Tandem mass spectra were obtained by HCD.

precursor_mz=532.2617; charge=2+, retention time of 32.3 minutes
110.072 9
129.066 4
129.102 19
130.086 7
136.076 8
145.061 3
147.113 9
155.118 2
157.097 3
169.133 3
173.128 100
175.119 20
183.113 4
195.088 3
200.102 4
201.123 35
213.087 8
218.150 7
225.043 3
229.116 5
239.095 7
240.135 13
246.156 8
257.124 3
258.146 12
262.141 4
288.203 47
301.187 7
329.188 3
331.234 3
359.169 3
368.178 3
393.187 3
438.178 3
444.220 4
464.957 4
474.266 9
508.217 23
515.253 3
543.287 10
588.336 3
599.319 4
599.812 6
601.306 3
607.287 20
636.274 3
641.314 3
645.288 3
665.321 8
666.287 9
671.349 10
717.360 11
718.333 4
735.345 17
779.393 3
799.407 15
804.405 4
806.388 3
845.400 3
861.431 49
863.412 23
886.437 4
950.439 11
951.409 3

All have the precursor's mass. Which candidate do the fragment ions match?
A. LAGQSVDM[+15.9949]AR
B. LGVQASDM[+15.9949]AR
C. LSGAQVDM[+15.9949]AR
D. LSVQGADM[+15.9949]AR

Candidate C. How many b and y ions match? 7 for A, 7 for B, 14 for C and 9 for D.

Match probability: 99%
Peak assignments:
  175.119 y1
  246.156 y2
  393.187 y3
  508.217 y4
  607.287 y5
  735.345 y6
  368.178 y6++
  806.388 y7
  863.412 y8
  950.439 y9
  201.123 b2
  258.146 b3
  329.188 b4
  671.349 b7
  444.220 y4-CH4SO
  543.287 y5-CH4SO
  718.333 y6-NH3
  359.169 y6-H2O++
  799.407 y8-CH4SO
  845.400 y8-H2O
  886.437 y9-CH4SO
  183.113 b2-H2O
  240.135 b3-H2O
  173.128 a2
  301.187 a4
  129.066 int(GA)
  145.061 int(SG)
  200.102 int(AQ)
  257.124 int(GAQ)